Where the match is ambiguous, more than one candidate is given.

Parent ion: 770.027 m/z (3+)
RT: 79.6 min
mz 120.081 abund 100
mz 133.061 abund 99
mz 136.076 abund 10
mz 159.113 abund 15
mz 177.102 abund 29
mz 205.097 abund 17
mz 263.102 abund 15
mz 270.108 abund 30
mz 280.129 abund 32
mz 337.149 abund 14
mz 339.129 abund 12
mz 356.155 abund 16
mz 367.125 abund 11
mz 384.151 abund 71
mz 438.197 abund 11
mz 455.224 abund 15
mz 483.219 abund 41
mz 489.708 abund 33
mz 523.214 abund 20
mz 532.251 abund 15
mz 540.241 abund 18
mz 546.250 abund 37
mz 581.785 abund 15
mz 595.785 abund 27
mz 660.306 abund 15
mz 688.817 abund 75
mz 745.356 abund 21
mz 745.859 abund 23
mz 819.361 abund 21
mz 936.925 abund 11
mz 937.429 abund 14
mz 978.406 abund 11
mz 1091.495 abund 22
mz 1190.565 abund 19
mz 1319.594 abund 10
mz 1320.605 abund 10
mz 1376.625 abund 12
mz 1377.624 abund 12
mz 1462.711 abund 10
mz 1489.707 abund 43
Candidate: SVEMHHEQLVEGLPGDNVGFN
Match confidence: secure
Modifications: none
Elemental formula: C99H150N28O34S
Calculated mass: 2307.0590 Da
Share of listed intensity explained: 87%
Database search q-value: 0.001
Neutral mass: 2307.059 Da
Order not fixed by the main ion series: S1-Q8, P14-N17
Interpreted peaks: 133.061 = y(1) | 280.129 = y(2) | 337.149 = y(3) | 819.361 = y(8) | 978.406 = b(8) | 489.708 = b(8)++ | 1091.495 = b(9) | 546.250 = b(9)++ | 1190.565 = b(10) | 595.785 = b(10)++ | 1319.594 = b(11) | 660.306 = b(11)++ | 1376.625 = b(12) | 688.817 = b(12)++ | 1489.707 = b(13) | 745.356 = b(13)++ | 936.925 = b(17)++ | 263.102 = y(2)-NH3 | 159.113 = a(2) | 177.102 = GF-CO internal | 205.097 = GF internal | 270.108 = PGD internal | 384.151 = PGDN internal | 483.219 = PGDNV internal | 540.241 = PGDNVG internal | 120.081 = imm(F) | 745.859 = b(13)++ isotope | 937.429 = b(17)++ isotope | 1320.605 = b(11) isotope | 1377.624 = b(12) isotope

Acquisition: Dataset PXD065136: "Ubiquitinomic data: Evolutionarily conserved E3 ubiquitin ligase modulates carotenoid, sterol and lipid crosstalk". Taxon: Phaffia rhodozyma. Sample conditions: strain: CBS 6938; genotype: wild type; material: cells; time: 12 h culture; extract: K-ε-GG ubiquitin remnant peptide enrichment. Digest: trypsin. MS instrument: Q Exactive HF-X | fragmentation: HCD.